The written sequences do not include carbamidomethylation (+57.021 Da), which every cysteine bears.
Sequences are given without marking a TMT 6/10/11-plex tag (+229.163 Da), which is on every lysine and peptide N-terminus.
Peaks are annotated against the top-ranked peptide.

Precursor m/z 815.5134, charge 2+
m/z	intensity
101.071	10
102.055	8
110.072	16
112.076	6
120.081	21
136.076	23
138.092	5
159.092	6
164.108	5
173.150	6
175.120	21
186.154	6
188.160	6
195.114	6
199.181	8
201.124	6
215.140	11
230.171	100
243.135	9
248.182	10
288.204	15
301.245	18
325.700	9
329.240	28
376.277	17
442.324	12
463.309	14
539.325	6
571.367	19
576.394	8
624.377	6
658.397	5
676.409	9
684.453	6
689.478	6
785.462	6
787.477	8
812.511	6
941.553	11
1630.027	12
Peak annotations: 376.277 = y1 +K, 463.309 = y2 +S, 576.394 = y3 +I, 689.478 = y4 +I, 329.240 = b1 +V, 442.324 = b2 +I, 571.367 = b3 +E, 684.453 = b4 +L, 812.511 = b5 +Q, 941.553 = b6 +E, 301.245 = a1, 1630.027 = precursor, 101.071 = imm. Q, 102.055 = imm. E, 230.171 = intact tag
Interpretation: VIELQEIISK
Probability correct: 0.99
Modifications: only the fixed ones
Monoisotopic mass: 1629.0119 Da
Matched intensity: 54%
Bond coverage: 9 of 9
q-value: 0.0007
Protein's organism: Homo sapiens
Neutral mass: 1629.012 Da
Residues whose order the peaks leave open: none

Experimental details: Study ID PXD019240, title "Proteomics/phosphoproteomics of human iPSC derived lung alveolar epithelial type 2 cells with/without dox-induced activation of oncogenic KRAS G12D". The sample under study is from Homo sapiens. Digest: trypsin. The peptides were measured on Q Exactive HF-X. Fragment m/z values are singly charged equivalents where a charge could be assigned, and as recorded otherwise.